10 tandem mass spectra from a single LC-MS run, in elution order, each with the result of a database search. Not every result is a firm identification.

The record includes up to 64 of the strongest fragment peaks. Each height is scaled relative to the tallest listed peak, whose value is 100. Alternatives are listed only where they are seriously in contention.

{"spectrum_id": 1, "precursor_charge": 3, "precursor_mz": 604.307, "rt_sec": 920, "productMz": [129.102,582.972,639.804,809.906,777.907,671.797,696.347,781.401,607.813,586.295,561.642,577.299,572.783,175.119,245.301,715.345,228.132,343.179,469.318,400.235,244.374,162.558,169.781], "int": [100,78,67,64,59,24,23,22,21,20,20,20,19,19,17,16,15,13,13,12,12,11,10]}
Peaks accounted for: 175.119 is y1+ +R | 400.235 is y4+ +GPA | 671.797 is y11++ | 469.318 is b5+ | 639.804 is y11-CH4SO++ | 809.906 is b15-H2O++ | 582.972 is prec-CH4SO+++
Candidates:
#1 KGAVLPEM(ox)M(ox)RHEGPAR, 60%

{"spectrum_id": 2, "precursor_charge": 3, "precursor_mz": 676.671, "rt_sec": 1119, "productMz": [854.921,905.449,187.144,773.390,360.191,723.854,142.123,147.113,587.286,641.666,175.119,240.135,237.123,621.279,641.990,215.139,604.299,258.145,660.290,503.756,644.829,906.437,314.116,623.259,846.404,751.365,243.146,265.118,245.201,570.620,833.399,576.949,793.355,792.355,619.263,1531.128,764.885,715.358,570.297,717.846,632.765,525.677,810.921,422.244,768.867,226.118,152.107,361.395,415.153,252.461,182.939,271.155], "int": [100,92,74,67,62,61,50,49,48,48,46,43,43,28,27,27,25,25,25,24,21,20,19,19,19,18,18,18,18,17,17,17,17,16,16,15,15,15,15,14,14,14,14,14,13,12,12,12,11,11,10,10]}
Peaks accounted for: none
Candidates: no peptide assigned

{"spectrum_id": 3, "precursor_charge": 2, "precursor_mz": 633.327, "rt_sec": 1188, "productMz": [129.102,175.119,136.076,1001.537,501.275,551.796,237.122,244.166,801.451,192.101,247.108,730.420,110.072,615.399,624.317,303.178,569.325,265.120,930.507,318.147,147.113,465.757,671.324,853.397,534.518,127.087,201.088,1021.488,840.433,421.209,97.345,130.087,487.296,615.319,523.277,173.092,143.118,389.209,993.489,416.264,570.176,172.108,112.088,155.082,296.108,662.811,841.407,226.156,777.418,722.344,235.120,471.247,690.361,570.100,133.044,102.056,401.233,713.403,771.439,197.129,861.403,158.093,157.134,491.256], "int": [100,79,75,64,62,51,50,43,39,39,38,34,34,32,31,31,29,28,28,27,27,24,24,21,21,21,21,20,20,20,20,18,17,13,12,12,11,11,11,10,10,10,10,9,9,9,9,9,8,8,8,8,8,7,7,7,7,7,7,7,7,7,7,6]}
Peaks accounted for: none
Candidates: unidentified

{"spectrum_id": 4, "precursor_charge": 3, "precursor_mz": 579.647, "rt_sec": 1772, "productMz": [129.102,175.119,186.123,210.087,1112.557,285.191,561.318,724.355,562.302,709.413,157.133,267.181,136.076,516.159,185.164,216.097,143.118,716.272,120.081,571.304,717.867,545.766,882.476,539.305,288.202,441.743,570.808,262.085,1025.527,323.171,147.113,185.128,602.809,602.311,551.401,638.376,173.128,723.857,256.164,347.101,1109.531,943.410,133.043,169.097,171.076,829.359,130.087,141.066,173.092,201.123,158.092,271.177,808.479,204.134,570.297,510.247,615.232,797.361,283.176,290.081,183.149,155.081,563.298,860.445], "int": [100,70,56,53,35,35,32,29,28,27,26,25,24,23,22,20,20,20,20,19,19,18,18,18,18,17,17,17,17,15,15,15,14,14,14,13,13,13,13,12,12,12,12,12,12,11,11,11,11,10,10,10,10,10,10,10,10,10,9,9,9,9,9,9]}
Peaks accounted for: none
Candidates: no confident match

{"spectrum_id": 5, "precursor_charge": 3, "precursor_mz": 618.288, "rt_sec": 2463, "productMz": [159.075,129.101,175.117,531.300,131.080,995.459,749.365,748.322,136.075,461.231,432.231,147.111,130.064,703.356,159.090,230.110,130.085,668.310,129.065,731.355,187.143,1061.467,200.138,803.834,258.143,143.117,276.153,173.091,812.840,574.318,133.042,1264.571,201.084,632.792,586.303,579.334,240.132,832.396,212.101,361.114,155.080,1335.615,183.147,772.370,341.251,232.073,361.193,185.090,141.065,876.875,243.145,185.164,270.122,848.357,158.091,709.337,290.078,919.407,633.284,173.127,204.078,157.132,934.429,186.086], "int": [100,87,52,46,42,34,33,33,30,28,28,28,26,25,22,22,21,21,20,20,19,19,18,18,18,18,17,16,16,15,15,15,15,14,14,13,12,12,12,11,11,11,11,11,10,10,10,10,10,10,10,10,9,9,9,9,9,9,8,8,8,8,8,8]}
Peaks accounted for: none
Candidates: no peptide assigned

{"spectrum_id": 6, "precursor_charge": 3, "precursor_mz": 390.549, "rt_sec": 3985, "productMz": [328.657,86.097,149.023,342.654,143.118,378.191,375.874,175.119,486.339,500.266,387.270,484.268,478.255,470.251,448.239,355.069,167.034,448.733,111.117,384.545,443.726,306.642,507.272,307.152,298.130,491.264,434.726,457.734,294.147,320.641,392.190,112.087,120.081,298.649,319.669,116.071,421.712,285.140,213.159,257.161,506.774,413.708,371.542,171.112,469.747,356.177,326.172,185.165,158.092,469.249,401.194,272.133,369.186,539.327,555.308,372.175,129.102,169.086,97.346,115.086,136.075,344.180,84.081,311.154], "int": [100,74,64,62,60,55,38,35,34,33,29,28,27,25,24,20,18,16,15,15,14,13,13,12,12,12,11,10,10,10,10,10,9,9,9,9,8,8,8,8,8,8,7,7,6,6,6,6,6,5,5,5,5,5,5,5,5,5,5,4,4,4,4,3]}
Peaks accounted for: none
Candidates: no confident match

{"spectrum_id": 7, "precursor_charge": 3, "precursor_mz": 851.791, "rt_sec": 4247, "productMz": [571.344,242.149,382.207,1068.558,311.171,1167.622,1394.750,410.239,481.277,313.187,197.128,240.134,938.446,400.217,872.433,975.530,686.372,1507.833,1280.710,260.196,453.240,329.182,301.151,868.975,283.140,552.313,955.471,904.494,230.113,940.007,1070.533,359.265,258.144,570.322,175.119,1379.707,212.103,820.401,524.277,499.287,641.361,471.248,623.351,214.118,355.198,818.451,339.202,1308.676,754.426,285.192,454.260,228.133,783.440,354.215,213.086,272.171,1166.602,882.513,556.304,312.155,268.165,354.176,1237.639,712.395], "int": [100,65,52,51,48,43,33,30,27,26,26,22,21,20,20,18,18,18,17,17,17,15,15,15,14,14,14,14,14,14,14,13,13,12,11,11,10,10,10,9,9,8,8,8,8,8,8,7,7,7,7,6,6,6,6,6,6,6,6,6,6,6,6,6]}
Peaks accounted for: none
Candidates: not identified

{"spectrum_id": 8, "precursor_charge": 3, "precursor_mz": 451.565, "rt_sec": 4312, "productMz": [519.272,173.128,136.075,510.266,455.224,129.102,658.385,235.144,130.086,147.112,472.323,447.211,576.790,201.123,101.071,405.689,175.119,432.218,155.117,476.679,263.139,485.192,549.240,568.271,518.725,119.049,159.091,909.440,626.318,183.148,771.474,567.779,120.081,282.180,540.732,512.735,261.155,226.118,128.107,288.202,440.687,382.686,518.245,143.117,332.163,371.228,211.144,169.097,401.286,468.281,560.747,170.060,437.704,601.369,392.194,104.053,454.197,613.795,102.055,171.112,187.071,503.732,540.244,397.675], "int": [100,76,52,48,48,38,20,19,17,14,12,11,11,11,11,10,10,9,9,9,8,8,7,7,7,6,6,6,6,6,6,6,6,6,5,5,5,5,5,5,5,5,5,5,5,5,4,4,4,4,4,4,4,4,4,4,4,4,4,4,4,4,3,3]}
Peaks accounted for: none
Candidates: unidentified
Part of the spectrum fits: LSVAPLLGEAIIR, charge 3, m/z 451.28; its peaks: 175.119 is y1+ | 201.123 is b2+ | 288.202 is y2+ | 371.228 is b4+ | 401.286 is y3+ | 468.281 is b5+ | 472.323 is y4+ | 601.369 is y5+ | 658.385 is y6+ | 771.474 is y7+

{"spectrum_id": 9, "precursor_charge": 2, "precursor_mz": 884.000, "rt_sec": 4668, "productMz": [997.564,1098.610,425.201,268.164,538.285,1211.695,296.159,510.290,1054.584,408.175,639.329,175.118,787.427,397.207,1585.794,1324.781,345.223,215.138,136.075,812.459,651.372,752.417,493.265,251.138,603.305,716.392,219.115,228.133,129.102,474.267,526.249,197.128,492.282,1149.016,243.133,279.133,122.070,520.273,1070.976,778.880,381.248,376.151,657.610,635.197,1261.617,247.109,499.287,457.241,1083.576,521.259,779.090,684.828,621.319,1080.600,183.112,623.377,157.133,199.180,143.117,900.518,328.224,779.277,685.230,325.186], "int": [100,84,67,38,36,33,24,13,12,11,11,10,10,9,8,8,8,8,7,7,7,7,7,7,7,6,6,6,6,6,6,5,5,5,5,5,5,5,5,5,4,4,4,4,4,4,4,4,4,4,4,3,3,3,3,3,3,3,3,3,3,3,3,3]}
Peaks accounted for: none
Candidates: unassigned

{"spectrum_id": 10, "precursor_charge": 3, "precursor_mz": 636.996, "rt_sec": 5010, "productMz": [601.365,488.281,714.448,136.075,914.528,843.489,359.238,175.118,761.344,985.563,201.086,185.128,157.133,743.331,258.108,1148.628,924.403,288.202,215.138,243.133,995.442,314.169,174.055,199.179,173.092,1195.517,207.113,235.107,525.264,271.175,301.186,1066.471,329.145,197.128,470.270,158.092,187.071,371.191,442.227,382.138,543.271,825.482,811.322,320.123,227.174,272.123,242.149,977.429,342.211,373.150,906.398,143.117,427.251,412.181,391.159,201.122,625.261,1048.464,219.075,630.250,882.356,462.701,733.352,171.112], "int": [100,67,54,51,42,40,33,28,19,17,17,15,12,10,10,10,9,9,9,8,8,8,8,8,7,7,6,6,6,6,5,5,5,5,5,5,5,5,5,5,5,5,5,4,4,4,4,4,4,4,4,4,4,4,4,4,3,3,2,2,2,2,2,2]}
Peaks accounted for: none
Candidates: no confident match

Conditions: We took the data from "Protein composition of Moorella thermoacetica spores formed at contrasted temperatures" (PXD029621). This one is from Moorella thermoacetica ATCC 39073. Spores lysed by bead beating, proteins given a short SDS-PAGE migration and in-gel trypsin digestion; nanoLC C18 75-min gradient on a Q Exactive Plus, data-dependent HCD, label-free spectral counting. Cleavage enzyme: trypsin. Acquisition: HCD on Exactive Plus.